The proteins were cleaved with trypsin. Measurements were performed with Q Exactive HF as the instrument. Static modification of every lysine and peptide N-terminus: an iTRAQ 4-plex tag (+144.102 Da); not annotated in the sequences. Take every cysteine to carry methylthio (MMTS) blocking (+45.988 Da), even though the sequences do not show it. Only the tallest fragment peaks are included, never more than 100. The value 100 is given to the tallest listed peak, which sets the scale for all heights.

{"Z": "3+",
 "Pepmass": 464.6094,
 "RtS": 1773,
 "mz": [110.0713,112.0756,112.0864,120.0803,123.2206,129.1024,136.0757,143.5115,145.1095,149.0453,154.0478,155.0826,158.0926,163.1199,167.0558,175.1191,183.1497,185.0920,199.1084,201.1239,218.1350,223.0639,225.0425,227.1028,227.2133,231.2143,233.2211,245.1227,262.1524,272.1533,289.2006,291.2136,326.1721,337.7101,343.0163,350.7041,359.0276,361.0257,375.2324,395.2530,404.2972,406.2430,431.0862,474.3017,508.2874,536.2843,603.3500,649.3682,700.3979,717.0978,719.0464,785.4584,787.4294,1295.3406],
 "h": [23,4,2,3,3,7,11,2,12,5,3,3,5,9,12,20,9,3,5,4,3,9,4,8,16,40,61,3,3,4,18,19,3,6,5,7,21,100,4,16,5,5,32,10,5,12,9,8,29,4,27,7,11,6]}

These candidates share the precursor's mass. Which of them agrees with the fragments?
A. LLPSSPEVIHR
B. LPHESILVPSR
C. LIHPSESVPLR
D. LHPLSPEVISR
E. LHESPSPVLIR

Chosen: D (LHPLSPEVISR). The matched b and y ions number 1 for A, 2 for B, 4 for C, 9 for D and 2 for E.

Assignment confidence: 99%
Ions assigned:
* 175.1191 = y1
* 262.1524 = y2
* 375.2324 = y3
* 474.3017 = y4
* 603.3500 = y5
* 700.3979 = y6
* 350.7041 = y6 2+
* 787.4294 = y7
* 395.2530 = b2
* 158.0926 = y1-NH3
* 245.1227 = y2-NH3
* 337.7101 = b5-H2O 2+
* 326.1721 = int. PEV
* 110.0713 = immonium H
* 112.0864 = immonium R-NH3
* 145.1095 = cleaved tag